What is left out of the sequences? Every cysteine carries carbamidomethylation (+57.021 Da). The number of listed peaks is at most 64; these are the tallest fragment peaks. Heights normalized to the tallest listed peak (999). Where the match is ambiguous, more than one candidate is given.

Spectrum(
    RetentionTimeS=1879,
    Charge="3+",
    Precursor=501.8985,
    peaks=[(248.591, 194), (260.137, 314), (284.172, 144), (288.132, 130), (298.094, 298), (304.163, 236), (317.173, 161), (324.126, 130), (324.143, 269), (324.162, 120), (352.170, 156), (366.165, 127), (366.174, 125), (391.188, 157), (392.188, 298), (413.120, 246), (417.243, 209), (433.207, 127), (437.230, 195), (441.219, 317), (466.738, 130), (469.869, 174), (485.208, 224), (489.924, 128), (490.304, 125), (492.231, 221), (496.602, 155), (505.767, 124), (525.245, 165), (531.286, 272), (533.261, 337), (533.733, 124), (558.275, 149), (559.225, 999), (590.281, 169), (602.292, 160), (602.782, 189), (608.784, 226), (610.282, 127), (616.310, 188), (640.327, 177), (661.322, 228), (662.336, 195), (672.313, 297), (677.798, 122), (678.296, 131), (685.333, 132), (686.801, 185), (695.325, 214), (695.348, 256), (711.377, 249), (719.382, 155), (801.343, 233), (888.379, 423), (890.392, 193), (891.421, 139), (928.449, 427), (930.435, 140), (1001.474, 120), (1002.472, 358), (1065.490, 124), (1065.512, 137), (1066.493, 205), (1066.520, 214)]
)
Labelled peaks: 260.137 is a3 | 288.132 is b3 | 413.120 is internal HCD | 485.208 is b5-H2O | 492.231 is y8-H2O(2+) | 533.261 is b10-NH3(2+) | 559.225 is y4 | 608.784 is y10(2+) | 616.310 is b6 | 672.313 is y5 | 685.333 is b7-H2O | 801.343 is y6 | 888.379 is y7 | 928.449 is b9-NH3 | 1001.474 is y8 | 1065.490 is b10-NH3
Sequence: GT[Dehydrated]FSQLSELHCDK (moderate, 80%) or GTFS[Dehydrated]QLSELHCDK (very weak, 5%) or something else (very weak, 15%)

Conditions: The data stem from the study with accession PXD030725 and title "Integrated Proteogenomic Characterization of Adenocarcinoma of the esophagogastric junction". Sample species: Homo sapiens. The sample: material: esophagogastric junction tissue. The digest was prepared with trypsin. Acquisition instrument: autoflex.